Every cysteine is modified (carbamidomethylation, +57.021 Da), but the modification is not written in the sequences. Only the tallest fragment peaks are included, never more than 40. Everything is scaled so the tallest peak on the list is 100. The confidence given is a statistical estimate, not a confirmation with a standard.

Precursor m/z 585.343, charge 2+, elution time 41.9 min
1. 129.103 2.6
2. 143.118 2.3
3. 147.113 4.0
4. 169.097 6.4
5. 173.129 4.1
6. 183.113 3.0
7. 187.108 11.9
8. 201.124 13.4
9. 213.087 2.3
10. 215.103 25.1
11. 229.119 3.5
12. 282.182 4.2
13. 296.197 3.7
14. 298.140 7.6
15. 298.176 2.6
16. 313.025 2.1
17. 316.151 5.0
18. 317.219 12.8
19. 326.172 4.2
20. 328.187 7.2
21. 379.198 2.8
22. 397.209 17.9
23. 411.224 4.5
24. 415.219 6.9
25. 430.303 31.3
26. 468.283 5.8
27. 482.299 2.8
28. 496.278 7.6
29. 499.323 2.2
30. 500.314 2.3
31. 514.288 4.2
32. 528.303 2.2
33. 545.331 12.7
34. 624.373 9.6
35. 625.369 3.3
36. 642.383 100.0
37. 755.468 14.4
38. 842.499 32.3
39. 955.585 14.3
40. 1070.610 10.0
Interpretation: VDLSLPN[Deamidated]IGIK (0.99)
Modified residues: deamidation on N7
Molecular formula: C53H92N12O17
Monoisotopic mass: 1168.6703 Da
Cleavages seen: 9 of 10
Protein: Mevalonate kinase (MVK, Q03426)
Organism: Homo sapiens
Fragment matches:
129.10 → y1-H2O+
147.11 → y1+
173.13 → int. LS-CO
183.11 → int. LS-H2O
187.11 → a2+
201.12 → int. LS
213.09 → int. PN[Deamidated]
215.10 → b2+
229.12 → int. DL
298.14 → int. DLS-H2O
298.18 → int. SLP
316.15 → int. DLS
317.22 → y3+
326.17 → int. LPN[Deamidated]
328.19 → b3+
397.21 → b4-H2O+
415.22 → b4+
430.30 → y4+
496.28 → int. PN[Deamidated]IGI
528.30 → b5+
545.33 → y5+
642.38 → y6+
755.47 → y7+
842.50 → y8+
955.59 → y9+
1070.61 → y10+

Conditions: Taxon: Homo sapiens. The peptides result from digestion with trypsin. Spectra were acquired by HCD fragmentation.